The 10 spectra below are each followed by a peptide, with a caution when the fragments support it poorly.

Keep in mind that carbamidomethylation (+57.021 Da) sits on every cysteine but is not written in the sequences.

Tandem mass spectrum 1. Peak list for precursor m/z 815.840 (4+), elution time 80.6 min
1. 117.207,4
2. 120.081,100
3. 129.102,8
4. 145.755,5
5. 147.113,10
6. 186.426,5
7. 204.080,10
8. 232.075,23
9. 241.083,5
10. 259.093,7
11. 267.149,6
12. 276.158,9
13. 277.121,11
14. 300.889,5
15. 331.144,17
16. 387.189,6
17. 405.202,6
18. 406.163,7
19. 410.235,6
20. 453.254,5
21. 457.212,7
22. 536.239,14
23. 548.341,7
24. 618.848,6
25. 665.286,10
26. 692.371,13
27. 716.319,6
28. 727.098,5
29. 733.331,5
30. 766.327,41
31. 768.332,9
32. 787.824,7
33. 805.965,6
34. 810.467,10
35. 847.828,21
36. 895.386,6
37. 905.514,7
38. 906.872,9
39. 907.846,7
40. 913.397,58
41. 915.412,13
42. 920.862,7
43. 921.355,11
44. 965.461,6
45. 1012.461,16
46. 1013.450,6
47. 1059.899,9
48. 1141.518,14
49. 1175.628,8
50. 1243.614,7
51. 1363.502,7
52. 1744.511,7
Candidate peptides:
1. CAVSDVEMQEHYDEFFEEVFTEMEEK as its M+3 isotope (confidence 0.90)
Identified fragments: 120.08 [F immonium] | 913.40 [y7] | 766.33 [y6] | 232.08 [b2] | 331.14 [b3] | 1012.46 [y8] | 1141.52 [y9] | 536.24 [y4] | 277.12 [internal EF] | 204.08 [a2] | 665.29 [y5] | 147.11 [y1] | 276.16 [y2] | 129.10 [y1-H2O] | 259.09 [internal EE] | 920.86 [b15²⁺] | 406.16 [internal FEE] | 387.19 [y3-H2O] | 405.20 [y3] | 895.39 [y7-H2O] | 241.08 [internal EE-H2O]

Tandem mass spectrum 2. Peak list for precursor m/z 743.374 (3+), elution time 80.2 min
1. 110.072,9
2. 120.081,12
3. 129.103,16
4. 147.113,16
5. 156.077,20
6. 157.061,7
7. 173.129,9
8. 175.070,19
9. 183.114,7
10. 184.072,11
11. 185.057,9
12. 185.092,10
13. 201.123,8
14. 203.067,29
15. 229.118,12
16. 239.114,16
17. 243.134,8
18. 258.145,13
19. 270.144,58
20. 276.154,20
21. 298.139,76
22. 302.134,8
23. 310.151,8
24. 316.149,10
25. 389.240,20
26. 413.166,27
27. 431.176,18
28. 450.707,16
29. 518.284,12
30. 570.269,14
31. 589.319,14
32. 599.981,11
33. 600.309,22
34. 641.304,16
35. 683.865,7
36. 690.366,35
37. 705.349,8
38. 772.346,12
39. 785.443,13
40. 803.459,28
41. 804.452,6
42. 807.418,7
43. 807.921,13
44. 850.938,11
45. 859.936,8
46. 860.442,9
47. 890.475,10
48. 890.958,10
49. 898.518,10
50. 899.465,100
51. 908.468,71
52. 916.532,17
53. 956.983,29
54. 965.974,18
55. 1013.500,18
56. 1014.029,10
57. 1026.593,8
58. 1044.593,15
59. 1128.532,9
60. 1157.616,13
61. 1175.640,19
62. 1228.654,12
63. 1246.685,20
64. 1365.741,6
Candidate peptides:
1. DSLDPSFT(-h2o)HAMQLLTAEIEK (confidence 0.70)
2. DSLDPS(-h2o)FTHAMQLLTAEIEK (confidence 0.10)
Same sequence; the site is what is uncertain.
Identified fragments, assuming the first: 899.47 [y16²⁺] | 298.14 [b3-H2O] | 690.37 [y6] | 956.98 [y17²⁺] | 203.07 [b2] | 803.46 [y7] | 413.17 [b4-H2O] | 389.24 [y3] | 1246.69 [y11] | 276.15 [y2] | 1175.64 [y10] | 175.07 [a2] | 431.18 [b4] | 916.53 [y8] | 129.10 [y1-H2O] | 147.11 [y1] | 1044.59 [y9] | 589.32 [y5] | 807.92 [y14²⁺+i] | 258.15 [y2-H2O] | 785.44 [y7-H2O] | 1157.62 [y10-H2O] | 120.08 [F immonium] | 518.28 [y4] | 1228.65 [y11-H2O] | 229.12 [internal LD] | 850.94 [y15²⁺] | 898.52 [y8-H2O] | 890.48 [y16-H2O²⁺] | 890.96 [y16-NH3²⁺] | 185.09 [internal PS] | 316.15 [b3] | 110.07 [H immonium] | 185.06 [b2-H2O] | 173.13 [internal SL-CO] | 302.13 [internal TAE] | 1026.59 [y9-H2O] | 243.13 [internal EI] | 201.12 [internal SL] | 807.42 [y14²⁺] | 683.87 [y12-NH3²⁺] | 183.11 [internal SL-H2O] | 1365.74 [y12-H2O]

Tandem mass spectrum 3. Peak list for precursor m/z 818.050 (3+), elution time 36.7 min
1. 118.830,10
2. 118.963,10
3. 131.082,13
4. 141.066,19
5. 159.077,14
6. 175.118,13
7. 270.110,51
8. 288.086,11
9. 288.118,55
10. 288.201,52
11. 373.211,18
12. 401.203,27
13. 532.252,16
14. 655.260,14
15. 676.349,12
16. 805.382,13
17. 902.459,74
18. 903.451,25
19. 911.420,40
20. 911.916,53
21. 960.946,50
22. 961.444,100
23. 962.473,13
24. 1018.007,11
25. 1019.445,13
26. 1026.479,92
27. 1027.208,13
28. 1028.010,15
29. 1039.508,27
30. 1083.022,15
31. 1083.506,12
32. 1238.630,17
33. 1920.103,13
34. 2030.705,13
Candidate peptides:
1. ASEIMVD(-h2o)DEELAQHPATTEDIR (confidence 0.35)
2. ASEIMVDD(-h2o)EELAQHPATTEDIR (confidence 0.35)
3. ASEIMVDDE(-h2o)ELAQHPATTEDIR (confidence 0.10)
4. ASEIMVDDEE(-h2o)LAQHPATTEDIR (confidence 0.10)
Same sequence; the site is what is uncertain.
Identified fragments, assuming the first: 961.44 [b18²⁺+i] | 1026.48 [y18²⁺] | 902.46 [y8] | 288.12 [b3] | 911.92 [y16²⁺+i] | 288.20 [y2] | 270.11 [b3-H2O] | 960.95 [b18²⁺] | 911.42 [y16²⁺] | 1039.51 [y9] | 401.20 [b4] | 141.07 [b2-H2O] | 373.21 [a4] | 1238.63 [y11] | 532.25 [b5] | 1083.02 [y19²⁺] | 159.08 [b2] | 175.12 [y1] | 805.38 [y14²⁺] | 131.08 [a2] | 676.35 [y12²⁺]

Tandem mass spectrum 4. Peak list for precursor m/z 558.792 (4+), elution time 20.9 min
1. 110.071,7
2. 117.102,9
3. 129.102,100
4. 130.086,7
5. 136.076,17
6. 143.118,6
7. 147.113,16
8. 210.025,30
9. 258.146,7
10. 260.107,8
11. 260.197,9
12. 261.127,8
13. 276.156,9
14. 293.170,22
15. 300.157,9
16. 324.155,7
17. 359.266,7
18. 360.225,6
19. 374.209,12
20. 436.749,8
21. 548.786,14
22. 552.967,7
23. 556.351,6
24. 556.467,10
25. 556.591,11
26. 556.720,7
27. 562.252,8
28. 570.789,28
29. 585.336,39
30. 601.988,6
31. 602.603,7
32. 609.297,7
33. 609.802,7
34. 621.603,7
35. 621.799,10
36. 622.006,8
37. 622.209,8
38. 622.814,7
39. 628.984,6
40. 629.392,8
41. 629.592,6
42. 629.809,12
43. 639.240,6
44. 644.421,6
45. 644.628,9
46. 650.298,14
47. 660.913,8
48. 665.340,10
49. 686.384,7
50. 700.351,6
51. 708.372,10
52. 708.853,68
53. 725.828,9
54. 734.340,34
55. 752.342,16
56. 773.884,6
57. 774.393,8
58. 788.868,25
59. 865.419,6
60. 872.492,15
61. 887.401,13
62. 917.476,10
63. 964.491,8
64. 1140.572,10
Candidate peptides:
1. INHSNN(deam)AIVKPPEMTPQAAAK (confidence 0.30)
2. IN(deam)HSNNAIVKPPEMTPQAAAK (confidence 0.30)
3. INHSN(deam)NAIVKPPEMTPQAAAK (confidence 0.30)
Same sequence; the site is what is uncertain.
Identified fragments, assuming the first: 129.10 [y1-H2O] | 585.34 [y6] | 570.79 [y11²⁺] | 293.17 [y6²⁺] | 147.11 [y1] | 752.34 [b7] | 708.37 [b13²⁺] | 1140.57 [y11] | 300.16 [internal N(deam)AI] | 964.49 [b9] | 324.16 [internal PPE] | 130.09 [y1-NH3] | 110.07 [H immonium] | 686.38 [y7] | 360.23 [y4] | 865.42 [b8] | 773.88 [b14²⁺]

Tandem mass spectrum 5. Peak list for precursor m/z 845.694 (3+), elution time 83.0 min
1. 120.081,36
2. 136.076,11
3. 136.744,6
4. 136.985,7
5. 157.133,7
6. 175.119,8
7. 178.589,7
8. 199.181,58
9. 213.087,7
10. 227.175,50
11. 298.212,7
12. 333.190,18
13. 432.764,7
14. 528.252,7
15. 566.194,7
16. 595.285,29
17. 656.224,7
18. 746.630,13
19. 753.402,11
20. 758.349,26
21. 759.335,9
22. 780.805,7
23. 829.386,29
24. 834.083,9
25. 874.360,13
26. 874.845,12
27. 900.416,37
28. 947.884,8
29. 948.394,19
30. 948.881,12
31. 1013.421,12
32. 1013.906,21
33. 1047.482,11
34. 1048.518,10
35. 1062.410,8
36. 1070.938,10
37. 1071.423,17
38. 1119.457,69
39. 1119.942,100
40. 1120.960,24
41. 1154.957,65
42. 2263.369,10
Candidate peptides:
1. LLAPDMFTESDDMFAAYFDSAR, carrying a sodium ion in place of a proton (+21.982 Da) at an undetermined site (confidence 0.90)
Identified fragments: 1119.46 [y19²⁺] | 1154.96 [y20²⁺] | 199.18 [a2] | 227.18 [b2] | 900.42 [y8] | 120.08 [F immonium] | 595.29 [y5] | 829.39 [y7] | 758.35 [y6] | 948.39 [y16²⁺+i] | 333.19 [y3] | 874.36 [y15²⁺] | 746.63 [y19³⁺] | 1013.42 [y17²⁺] | 1047.48 [y9] | 136.08 [Y immonium] | 947.88 [y16²⁺] | 1062.41 [y18-NH3²⁺] | 175.12 [y1] | 298.21 [b3] | 213.09 [internal PD]

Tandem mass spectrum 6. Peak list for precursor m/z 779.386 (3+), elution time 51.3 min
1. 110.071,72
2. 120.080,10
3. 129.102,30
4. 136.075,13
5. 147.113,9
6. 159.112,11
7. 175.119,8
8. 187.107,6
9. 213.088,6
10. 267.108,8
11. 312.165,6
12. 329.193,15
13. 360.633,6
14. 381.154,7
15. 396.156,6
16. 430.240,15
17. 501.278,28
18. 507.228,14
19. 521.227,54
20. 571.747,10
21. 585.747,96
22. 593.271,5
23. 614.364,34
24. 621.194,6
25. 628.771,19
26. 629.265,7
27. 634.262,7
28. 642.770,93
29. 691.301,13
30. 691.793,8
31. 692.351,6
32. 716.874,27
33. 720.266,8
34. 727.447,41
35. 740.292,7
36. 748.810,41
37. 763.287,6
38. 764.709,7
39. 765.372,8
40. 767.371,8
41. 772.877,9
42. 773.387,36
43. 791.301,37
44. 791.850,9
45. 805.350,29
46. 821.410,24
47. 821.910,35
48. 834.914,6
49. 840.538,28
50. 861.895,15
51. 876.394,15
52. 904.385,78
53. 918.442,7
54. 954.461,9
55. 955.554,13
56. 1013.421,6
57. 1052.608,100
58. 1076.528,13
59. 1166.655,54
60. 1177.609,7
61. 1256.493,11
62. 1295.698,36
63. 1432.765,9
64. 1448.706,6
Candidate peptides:
1. M(ox)ED(-h2o)QFAALHENPDIIIATPGR (confidence 0.50)
2. M(ox)E(-h2o)DQFAALHENPDIIIATPGR (confidence 0.35)
Same sequence; the site is what is uncertain.
Identified fragments, assuming the first: 1052.61 [y10] | 585.75 [b10²⁺] | 642.77 [b11²⁺] | 904.39 [b8] | 110.07 [H immonium] | 1166.66 [y11] | 521.23 [b9²⁺] | 748.81 [b13²⁺] | 727.45 [y7] | 791.30 [b7] | 773.39 [prec-H2O³⁺] | 1295.70 [y12] | 614.36 [y6] | 805.35 [b14²⁺] | 501.28 [y5] | 840.54 [y8] | 716.87 [y13²⁺] | 876.39 [a8] | 861.90 [b15²⁺] | 430.24 [y4] | 329.19 [y3] | 691.30 [b12²⁺] | 955.55 [y9] | 120.08 [F immonium] | 1432.77 [y13] | 720.27 [b6] | 175.12 [y1] | 267.11 [internal HE] | 740.29 [b13-NH3²⁺] | 634.26 [b11-NH3²⁺] | 918.44 [b16²⁺] | 381.15 [internal HEN] | 312.17 [y3-NH3] | 213.09 [b2-CH4SO]

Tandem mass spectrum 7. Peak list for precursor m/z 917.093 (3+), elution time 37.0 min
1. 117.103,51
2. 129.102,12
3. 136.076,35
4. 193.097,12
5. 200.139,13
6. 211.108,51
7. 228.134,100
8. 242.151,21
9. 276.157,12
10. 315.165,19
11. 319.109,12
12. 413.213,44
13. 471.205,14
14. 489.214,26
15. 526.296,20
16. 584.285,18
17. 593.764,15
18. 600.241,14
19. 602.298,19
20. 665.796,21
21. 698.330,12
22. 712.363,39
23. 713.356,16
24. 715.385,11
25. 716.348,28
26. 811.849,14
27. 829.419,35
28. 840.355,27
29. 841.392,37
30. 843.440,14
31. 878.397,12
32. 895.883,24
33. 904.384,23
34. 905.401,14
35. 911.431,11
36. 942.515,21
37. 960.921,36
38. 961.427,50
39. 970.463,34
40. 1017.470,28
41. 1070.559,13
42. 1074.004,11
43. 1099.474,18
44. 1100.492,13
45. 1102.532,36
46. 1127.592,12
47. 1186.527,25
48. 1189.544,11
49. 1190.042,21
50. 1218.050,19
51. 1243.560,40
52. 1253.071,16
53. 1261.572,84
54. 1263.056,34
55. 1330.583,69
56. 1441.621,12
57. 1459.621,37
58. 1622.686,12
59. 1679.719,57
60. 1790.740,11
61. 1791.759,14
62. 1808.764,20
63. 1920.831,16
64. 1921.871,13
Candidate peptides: no reliable match

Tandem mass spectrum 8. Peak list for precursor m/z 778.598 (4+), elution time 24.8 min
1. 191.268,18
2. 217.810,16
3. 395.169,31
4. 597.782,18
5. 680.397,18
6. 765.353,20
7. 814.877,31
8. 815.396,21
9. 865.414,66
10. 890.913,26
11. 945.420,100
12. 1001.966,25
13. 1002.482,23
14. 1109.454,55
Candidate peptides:
1. EHQPDVDSSNICTVQTHVEN(deam)QSANCLK (confidence 0.25)
2. EHQPDVDSSNICTVQTHVENQSAN(deam)CLK (confidence 0.25)
3. EHQPDVDSSNICTVQ(deam)THVENQSANCLK (confidence 0.05)
4. EHQPDVDSSNICTVQTHVENQ(deam)SANCLK (confidence 0.05)
Same sequence; the site is what is uncertain.
Identified fragments, assuming the first: 945.42 [y16²⁺] | 865.41 [y15²⁺] | 1109.45 [b10] | 395.17 [b3] | 814.88 [y14²⁺] | 1001.97 [y17²⁺] | 765.35 [y13²⁺]

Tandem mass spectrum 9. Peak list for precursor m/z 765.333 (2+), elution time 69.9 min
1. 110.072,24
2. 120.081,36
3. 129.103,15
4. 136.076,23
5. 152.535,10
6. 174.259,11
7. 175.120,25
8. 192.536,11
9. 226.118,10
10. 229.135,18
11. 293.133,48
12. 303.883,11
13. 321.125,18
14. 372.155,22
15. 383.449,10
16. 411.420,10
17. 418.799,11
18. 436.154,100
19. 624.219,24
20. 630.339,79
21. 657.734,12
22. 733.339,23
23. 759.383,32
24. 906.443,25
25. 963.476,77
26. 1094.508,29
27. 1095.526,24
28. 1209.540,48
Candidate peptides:
1. (+26)-M(ox)FDMGFEPQVMR (confidence 0.85)
Identified fragments: 436.15 [b3] | 630.34 [y5] | 963.48 [y8] | 293.13 [a2] | 1209.54 [y10] | 120.08 [F immonium] | 759.38 [y6] | 1094.51 [y9] | 175.12 [y1] | 906.44 [y7] | 624.22 [b5] | 733.34 [prec-CH4SO²⁺] | 372.16 [b3-CH4SO] | 321.13 [b2] | 226.12 [internal PQ]

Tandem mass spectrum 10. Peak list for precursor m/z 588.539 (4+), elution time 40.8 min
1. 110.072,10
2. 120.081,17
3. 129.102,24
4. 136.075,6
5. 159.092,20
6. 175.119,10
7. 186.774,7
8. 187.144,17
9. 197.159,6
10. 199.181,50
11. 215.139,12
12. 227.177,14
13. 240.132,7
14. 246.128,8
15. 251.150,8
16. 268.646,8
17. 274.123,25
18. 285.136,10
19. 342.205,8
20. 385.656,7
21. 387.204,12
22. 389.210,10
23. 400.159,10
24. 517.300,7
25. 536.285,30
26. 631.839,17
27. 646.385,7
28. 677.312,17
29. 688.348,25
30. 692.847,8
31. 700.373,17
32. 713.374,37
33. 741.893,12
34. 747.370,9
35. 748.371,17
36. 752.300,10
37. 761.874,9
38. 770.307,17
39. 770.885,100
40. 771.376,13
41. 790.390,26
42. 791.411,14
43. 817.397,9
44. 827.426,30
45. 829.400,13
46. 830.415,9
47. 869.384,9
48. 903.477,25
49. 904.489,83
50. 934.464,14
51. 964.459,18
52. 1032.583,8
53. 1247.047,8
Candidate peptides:
1. FHDPDSAVVAQHLTN(-nh3)TVFVDR (confidence 0.35)
Identified fragments: 536.29 [y4] | 120.08 [F immonium] | 770.31 [b7] | 934.46 [y8] | 791.41 [y14²⁺] | 741.89 [y13²⁺] | 752.30 [b7-H2O] | 400.16 [b3] | 175.12 [y1] | 110.07 [H immonium] | 285.14 [b2] | 389.21 [y3] | 869.38 [b8] | 268.65 [y4²⁺] | 385.66 [b7²⁺]

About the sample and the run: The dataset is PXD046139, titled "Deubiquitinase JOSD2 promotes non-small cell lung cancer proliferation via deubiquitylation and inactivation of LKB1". Source species: Homo sapiens. Recorded for this sample: material: cell lysate affinity pull-down. Digestion protease: trypsin. Which instrument and fragmentation? Q Exactive Plus and HCD.